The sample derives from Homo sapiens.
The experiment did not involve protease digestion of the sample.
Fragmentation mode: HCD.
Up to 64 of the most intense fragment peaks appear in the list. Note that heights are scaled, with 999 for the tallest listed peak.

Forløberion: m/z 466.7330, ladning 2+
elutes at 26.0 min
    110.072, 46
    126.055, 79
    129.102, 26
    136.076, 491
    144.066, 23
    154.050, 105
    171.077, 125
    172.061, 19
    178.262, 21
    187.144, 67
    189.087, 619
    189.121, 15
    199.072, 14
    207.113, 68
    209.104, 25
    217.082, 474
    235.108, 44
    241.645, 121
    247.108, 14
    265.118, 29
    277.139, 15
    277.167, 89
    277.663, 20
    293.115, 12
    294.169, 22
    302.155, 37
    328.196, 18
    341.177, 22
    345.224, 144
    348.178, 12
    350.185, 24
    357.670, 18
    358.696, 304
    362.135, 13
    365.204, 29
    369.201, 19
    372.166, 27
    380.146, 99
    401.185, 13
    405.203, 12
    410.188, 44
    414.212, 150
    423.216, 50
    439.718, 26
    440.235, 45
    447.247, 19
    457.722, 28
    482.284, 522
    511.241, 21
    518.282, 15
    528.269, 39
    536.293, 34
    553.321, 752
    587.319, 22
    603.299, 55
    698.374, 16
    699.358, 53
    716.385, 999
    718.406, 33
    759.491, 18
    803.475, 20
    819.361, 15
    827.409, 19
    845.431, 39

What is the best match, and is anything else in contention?
SEYAHRGL
Certainty: secure, 99%

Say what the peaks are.
110.072 immonium H, 136.076 immonium Y, 189.087 a2, 189.121 y2, 199.072 b2-H2O, 207.113 int YA-CO, 209.104 int AH, 217.082 b2, 235.108 int YA, 241.645 y4^2+, 265.118 int EY-CO, 277.167 y5^2+, 293.115 int EY, 294.169 int HR, 328.196 y3-NH3, 345.224 y3, 350.185 y6-NH3^2+, 358.696 y6^2+, 362.135 b3-H2O, 365.204 int AHR, 372.166 int YAH, 380.146 b3, 401.185 b7^2+, 414.212 y7-H2O^2+, 423.216 y7^2+, 482.284 y4, 528.269 int YAHR, 536.293 y5-NH3, 553.321 y5, 699.358 y6-NH3, 716.385 y6, 827.409 y7-H2O, 845.431 y7

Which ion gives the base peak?
You are looking at y6 at m/z 716.385, which corresponds to the last 6 residues (YAHRGL), charge 1+.